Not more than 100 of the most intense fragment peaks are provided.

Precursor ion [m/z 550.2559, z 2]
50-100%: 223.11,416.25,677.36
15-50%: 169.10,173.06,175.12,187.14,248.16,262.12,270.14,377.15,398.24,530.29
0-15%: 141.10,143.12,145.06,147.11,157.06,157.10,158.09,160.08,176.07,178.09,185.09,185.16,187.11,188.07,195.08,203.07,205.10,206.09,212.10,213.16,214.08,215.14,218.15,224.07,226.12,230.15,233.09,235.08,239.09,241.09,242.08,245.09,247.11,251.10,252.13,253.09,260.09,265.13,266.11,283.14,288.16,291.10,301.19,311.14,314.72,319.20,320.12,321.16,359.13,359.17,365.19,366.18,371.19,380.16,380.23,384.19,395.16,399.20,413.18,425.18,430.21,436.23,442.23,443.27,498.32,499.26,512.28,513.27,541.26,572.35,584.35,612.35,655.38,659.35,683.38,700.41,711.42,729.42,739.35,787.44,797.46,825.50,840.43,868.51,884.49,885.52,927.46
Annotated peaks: 147.11 [y1 +K] | 248.16 [y2 +T] | 319.20 [y3 +A] | 416.25 [y4 +P] | 530.29 [y5 +N] | 677.36 [y6 +F] | 840.43 [y7 +Y] | 927.46 [y8 +S] | 173.06 [b2 +GD] | 260.09 [b3 +S] | 230.15 [y2-18] | 301.19 [y3-18] | 398.24 [y4-18] | 512.28 [y5-18] | 513.27 [y5-17] | 659.35 [y6-18] | 242.08 [b3-18] | 145.06 [a2] | 252.13 [PAT-18 internal] | 270.14 [PAT internal] | 359.17 [FNP internal] | 384.19 [NPAT internal] | 425.18 [YFN internal] | 430.21 [FNPA internal]
Possible peptides:
1. GDSYFNPATK | 99%
PTMs: none
Monoisotopic mass: 1098.4982 Da
Explained intensity: 43%
Cleavages seen: 8 of 9
Taxon: Madurella mycetomatis

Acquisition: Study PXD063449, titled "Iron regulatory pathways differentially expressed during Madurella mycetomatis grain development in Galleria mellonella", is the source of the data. Species: Madurella mycetomatis. Sample details: strain: MM55; material: mycelia; treatment: iron limitation; time: 7 days; medium: iron-deplete yeast nitrogen base with glucose and glutamine, pH 6.5; extract: SDS lysate, FASP tryptic digest. Protease for the digest: trypsin. Instrument = Q Exactive; fragmentation = HCD.